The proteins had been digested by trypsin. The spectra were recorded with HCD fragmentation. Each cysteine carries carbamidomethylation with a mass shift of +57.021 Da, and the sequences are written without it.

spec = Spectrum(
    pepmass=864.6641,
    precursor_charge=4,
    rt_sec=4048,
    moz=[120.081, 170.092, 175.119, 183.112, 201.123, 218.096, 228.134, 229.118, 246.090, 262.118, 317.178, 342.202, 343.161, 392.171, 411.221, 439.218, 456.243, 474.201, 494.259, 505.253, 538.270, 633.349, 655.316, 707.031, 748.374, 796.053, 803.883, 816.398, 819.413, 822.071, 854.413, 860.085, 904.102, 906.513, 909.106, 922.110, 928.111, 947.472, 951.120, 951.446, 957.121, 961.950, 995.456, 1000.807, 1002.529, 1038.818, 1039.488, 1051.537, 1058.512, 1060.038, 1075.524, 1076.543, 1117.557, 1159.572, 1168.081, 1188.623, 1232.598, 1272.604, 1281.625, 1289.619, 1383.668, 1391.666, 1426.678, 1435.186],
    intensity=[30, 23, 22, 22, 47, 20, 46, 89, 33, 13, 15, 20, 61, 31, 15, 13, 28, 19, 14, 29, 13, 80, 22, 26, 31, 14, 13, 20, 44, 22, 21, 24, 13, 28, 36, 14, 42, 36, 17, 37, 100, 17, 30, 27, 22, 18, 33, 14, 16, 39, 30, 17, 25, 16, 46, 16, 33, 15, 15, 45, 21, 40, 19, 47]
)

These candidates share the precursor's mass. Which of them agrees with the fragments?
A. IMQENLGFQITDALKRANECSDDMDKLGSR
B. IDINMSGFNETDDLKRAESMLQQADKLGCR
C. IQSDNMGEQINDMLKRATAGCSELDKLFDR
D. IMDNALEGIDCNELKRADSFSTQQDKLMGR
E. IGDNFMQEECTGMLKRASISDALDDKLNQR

IDINMSGFNETDDLKRAESMLQQADKLGCR (B).

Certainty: almost certain, 99%
Interpreted peaks:
ion	m/z
y1	175.12
y3	392.17
y4	505.25
y5	633.35
y5(2+)	317.18
y6	748.37
y7	819.41
y8	947.47
y9	1075.52
y9(2+)	538.27
y10	1188.62
y14(2+)	803.88
y17(2+)	1002.53
y18(2+)	1060.04
y18(3+)	707.03
y19(2+)	1117.56
y20(2+)	1168.08
y21(2+)	1232.60
y21(3+)	822.07
y22(2+)	1289.62
y22(3+)	860.09
y23(3+)	909.11
y24(2+)	1391.67
y24(3+)	928.11
y25(2+)	1435.19
y25(3+)	957.12
y26(3+)	1000.81
y27(3+)	1038.82
b2	229.12
b3	342.20
b4	456.24
y9-NH3	1058.51
y18-NH3(2+)	1051.54
y20-NH3(2+)	1159.57
y25-NH3(2+)	1426.68
b4-NH3	439.22
a2	201.12
int NM-CO	218.10
int IN	228.13
int NM	246.09
int FN	262.12
int DIN	343.16
int DINM	474.20
imm(F)	120.08